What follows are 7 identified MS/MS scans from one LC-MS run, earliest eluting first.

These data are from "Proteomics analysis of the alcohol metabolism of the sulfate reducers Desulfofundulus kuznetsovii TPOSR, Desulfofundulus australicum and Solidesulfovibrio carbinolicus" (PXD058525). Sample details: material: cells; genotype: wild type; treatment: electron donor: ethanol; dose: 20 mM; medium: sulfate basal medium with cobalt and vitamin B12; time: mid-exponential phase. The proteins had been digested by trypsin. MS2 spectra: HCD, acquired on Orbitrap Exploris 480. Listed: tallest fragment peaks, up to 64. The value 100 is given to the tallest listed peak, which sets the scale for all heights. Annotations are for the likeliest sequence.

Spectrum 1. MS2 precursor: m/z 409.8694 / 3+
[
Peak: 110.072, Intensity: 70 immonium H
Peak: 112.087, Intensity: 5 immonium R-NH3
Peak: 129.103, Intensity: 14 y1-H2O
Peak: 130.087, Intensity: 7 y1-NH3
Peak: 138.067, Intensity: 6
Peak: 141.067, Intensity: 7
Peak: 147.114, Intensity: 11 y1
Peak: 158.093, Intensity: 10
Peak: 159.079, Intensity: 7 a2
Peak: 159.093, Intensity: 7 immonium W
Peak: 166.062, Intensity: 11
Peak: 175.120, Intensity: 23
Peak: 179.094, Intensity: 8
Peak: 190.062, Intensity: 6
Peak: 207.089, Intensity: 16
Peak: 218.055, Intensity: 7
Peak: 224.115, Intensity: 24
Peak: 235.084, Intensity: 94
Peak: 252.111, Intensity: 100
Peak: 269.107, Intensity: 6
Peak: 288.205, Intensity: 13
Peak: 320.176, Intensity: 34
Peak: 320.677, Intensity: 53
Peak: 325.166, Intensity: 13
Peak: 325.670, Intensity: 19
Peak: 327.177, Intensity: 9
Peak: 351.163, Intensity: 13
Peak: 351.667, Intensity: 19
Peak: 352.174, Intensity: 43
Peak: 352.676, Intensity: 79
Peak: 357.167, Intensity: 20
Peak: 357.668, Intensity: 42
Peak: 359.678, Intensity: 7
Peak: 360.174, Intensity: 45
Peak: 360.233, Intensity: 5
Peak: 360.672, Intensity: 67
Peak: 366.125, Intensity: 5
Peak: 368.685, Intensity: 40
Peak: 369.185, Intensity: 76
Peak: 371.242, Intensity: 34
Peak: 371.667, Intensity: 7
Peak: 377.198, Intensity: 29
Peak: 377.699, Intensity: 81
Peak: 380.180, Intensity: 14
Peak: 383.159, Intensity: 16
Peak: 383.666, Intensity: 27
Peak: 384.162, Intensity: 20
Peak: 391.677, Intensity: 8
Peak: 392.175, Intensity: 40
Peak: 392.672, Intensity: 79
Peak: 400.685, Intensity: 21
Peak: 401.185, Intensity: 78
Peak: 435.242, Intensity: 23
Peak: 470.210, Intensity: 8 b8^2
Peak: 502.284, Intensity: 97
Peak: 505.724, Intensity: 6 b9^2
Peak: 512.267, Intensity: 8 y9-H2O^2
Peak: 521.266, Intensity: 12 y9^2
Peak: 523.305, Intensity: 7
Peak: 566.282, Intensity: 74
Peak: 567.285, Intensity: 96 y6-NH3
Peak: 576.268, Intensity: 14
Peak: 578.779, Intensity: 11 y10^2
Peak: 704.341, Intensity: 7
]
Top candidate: ADWDRHSAAAK
Reliability: probable, 90%
Cleavages seen: 5 of 10

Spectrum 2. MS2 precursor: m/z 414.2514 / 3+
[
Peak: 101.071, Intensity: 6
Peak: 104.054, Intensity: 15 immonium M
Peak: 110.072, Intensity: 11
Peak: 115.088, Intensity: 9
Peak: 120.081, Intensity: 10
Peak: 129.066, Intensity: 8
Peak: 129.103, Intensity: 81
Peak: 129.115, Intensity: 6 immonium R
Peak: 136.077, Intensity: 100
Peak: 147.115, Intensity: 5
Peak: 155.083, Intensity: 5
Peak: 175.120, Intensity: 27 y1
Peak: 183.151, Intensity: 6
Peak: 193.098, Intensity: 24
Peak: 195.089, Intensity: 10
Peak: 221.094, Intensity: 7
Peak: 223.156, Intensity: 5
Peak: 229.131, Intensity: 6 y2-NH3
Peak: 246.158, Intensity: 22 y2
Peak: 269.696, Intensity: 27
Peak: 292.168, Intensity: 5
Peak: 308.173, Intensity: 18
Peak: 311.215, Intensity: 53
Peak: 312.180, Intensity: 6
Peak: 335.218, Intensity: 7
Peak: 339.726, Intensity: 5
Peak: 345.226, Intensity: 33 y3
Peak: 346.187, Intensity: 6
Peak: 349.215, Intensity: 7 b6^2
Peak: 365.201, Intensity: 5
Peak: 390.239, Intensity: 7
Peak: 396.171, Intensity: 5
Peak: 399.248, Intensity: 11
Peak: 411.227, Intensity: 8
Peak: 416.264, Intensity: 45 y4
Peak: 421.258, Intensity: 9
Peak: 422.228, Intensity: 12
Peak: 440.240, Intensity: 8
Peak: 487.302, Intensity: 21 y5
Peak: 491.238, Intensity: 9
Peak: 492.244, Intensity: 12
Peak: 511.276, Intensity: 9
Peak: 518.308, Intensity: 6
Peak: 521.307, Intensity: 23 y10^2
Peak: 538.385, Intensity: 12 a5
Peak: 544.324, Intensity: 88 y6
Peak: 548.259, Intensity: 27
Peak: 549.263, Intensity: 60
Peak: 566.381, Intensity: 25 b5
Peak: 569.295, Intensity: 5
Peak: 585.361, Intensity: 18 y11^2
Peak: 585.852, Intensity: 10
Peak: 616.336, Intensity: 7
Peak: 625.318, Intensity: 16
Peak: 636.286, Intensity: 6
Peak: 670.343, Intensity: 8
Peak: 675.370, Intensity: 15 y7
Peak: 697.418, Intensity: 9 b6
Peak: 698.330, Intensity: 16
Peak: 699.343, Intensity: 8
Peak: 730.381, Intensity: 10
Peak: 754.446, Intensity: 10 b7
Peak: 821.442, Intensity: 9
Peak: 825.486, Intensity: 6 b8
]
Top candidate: AKRPLMGAAVAR
Reliability: secure, 99%
Cleavages seen: 9 of 11
Looks chimeric with: LGHIPVNAQHR (3+), giving 308.173 (b3), 312.180 (y2), 421.258 (b4), 440.240 (y3), 511.276 (y4), 518.308 (b5), 625.318 (y5), 821.442 (y7)

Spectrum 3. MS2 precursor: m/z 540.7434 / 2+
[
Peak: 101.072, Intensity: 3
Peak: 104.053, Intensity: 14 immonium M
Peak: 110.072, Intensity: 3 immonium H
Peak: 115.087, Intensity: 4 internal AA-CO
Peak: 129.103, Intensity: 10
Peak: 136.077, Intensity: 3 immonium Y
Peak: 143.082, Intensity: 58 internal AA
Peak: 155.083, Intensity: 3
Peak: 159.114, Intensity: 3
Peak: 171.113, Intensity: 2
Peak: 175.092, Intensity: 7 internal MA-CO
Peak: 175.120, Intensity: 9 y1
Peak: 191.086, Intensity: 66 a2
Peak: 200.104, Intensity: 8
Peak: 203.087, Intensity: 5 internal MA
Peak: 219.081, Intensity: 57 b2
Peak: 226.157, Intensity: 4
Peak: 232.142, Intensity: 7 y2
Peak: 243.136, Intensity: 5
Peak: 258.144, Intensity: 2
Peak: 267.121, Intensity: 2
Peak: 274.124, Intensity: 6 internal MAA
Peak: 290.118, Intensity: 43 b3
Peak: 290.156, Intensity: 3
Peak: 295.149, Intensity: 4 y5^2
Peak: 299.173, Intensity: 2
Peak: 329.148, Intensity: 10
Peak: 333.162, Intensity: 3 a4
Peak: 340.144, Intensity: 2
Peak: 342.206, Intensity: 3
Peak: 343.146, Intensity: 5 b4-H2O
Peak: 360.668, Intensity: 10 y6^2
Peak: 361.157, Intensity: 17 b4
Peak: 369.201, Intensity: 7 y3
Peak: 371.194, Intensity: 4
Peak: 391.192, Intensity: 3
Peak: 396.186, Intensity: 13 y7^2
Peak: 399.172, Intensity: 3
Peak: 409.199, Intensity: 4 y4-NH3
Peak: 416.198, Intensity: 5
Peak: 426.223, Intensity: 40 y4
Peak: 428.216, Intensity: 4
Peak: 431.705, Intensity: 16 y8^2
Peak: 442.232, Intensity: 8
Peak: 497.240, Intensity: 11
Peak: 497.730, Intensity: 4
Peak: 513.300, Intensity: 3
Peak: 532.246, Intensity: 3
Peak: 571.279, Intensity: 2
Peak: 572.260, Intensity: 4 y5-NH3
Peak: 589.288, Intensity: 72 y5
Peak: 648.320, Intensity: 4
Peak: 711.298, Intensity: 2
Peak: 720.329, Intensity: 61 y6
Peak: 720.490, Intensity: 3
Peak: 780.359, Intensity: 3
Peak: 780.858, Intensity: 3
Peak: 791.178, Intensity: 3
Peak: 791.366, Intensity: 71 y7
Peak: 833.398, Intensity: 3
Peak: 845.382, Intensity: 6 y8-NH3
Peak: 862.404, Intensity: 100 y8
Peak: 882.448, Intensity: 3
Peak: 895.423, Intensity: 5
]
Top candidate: SMAAMYGHGR
Reliability: secure, 99%
Cleavages seen: 8 of 9

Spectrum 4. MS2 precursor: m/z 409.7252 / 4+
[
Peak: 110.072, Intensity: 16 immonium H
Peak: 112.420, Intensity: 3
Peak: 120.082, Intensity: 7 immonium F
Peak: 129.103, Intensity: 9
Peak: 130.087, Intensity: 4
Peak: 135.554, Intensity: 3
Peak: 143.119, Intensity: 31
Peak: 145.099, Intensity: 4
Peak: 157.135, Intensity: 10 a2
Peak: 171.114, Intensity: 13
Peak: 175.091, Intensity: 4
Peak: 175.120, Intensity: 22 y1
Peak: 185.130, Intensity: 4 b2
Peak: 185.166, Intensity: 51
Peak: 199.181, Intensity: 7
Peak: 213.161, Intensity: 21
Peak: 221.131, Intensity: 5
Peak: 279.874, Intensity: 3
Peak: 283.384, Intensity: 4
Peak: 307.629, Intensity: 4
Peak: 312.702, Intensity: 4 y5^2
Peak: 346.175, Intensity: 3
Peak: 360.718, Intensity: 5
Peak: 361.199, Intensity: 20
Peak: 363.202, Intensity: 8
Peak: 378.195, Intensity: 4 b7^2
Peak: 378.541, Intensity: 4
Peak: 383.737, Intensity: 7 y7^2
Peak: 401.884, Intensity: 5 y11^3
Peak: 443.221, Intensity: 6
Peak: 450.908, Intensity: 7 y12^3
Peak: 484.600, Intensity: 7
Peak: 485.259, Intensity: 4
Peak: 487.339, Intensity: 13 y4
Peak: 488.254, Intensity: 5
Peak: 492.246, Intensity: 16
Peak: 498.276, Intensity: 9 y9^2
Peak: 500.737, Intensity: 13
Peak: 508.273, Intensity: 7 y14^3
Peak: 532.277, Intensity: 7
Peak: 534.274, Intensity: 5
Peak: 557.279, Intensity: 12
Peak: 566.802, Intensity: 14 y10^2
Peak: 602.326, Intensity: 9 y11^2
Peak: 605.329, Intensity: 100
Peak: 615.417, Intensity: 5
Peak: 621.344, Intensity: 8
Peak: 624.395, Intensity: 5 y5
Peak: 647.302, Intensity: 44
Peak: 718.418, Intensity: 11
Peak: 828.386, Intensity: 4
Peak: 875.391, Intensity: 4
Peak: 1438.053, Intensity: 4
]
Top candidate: LATFAHNDAAHALKR
Reliability: secure, 99%
Cleavages seen: 11 of 14

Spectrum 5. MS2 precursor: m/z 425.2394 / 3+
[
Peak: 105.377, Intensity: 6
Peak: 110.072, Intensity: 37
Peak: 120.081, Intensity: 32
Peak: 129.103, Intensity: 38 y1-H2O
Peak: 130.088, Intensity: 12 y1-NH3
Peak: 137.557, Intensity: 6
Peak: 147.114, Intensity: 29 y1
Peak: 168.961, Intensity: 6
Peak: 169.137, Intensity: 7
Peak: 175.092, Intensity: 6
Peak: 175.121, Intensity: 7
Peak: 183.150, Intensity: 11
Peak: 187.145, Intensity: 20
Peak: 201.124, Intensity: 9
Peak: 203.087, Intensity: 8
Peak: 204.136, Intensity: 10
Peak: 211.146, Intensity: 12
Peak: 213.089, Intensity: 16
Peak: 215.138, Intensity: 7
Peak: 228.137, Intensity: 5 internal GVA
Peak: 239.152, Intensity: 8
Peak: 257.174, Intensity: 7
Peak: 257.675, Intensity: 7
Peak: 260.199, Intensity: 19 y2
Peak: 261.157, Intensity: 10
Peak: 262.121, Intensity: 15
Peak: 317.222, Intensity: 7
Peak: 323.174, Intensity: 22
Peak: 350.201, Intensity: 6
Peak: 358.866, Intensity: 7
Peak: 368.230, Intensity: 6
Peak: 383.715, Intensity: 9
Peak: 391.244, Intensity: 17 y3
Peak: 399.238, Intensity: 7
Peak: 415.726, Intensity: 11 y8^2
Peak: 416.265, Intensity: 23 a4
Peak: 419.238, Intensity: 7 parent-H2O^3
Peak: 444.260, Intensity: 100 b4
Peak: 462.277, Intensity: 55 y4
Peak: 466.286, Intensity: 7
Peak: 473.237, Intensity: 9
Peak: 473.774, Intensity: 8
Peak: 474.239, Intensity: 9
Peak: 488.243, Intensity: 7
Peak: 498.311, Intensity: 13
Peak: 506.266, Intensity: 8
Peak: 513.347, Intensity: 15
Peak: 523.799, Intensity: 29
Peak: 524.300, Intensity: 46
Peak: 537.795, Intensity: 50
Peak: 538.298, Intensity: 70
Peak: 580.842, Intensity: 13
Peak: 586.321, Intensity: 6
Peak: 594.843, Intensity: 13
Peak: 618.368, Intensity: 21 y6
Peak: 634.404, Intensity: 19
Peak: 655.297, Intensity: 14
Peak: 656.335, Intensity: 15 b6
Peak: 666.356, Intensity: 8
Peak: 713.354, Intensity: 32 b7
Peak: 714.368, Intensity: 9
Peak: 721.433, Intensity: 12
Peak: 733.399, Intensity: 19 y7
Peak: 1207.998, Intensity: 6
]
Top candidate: RLSSPDGVAMIK
Reliability: secure, 99%
Cleavages seen: 8 of 11

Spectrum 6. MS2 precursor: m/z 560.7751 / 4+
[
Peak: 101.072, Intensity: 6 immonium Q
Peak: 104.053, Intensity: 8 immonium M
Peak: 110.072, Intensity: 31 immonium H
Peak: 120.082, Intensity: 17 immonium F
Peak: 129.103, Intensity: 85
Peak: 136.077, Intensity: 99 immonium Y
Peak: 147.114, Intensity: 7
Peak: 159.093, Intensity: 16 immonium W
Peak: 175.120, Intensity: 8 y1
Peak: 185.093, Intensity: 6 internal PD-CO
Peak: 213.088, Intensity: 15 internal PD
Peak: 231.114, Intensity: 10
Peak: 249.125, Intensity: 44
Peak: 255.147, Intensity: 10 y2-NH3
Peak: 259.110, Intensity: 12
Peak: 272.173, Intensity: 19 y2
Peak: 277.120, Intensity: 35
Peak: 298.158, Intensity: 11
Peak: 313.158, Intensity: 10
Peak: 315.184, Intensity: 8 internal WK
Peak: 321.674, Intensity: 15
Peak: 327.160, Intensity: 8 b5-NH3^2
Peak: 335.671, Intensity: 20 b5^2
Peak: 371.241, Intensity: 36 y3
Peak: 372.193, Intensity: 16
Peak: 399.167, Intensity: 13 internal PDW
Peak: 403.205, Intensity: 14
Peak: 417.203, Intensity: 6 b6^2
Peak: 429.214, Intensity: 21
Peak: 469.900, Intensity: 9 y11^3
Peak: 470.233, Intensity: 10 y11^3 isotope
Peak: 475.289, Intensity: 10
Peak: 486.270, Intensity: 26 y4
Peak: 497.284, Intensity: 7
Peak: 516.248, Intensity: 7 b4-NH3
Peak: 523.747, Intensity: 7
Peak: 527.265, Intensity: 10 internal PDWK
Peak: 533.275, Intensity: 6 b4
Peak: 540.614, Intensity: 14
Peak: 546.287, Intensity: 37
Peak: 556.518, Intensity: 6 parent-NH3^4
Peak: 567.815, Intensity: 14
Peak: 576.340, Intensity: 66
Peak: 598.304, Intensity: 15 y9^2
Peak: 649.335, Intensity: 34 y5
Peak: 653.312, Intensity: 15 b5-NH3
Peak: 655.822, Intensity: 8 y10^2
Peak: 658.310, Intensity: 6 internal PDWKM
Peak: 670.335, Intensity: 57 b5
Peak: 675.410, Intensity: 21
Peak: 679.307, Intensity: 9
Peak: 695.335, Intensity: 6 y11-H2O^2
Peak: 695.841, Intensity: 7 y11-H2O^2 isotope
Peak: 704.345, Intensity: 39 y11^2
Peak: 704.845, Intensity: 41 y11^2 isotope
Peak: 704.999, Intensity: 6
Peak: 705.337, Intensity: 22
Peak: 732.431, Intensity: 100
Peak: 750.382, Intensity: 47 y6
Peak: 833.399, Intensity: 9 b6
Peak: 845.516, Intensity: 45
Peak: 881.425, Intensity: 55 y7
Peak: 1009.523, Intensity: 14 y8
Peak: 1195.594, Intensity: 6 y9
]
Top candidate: KFEQHYPDWKMTYDVPR
Reliability: secure, 99%
Cleavages seen: 13 of 16
Looks chimeric with: EFLGVTTQVK (2+), giving 147.114 (y1), 277.120 (b2), 475.289 (y4), 576.340 (y5), 675.410 (y6), 732.431 (y7), 845.516 (y8)

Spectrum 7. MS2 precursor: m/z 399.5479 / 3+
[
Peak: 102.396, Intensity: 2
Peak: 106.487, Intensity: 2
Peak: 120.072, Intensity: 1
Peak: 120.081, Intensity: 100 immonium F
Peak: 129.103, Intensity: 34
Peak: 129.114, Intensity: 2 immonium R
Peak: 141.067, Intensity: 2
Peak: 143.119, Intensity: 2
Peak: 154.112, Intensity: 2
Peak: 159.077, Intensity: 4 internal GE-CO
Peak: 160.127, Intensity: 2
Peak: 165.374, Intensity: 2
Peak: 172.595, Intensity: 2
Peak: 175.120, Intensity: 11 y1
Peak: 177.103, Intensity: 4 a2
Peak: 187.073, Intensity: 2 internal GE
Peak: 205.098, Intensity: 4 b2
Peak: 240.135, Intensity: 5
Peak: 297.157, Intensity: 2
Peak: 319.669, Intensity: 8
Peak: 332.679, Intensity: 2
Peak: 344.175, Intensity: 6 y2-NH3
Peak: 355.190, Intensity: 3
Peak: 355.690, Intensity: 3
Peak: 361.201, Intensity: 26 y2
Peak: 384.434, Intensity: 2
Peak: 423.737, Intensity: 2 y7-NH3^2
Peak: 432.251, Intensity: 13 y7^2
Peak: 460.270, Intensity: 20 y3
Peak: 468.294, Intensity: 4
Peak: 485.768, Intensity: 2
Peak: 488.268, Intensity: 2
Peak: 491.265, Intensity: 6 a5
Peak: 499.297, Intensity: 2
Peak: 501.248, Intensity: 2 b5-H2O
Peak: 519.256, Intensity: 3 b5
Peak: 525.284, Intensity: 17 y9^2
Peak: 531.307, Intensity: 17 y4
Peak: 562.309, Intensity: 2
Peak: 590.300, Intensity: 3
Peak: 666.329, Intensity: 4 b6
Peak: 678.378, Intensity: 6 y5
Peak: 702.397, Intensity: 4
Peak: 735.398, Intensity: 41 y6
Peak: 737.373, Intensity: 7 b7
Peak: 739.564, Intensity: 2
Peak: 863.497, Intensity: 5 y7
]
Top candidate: FGEKGFAVWR
Reliability: secure, 99%
Cleavages seen: 9 of 9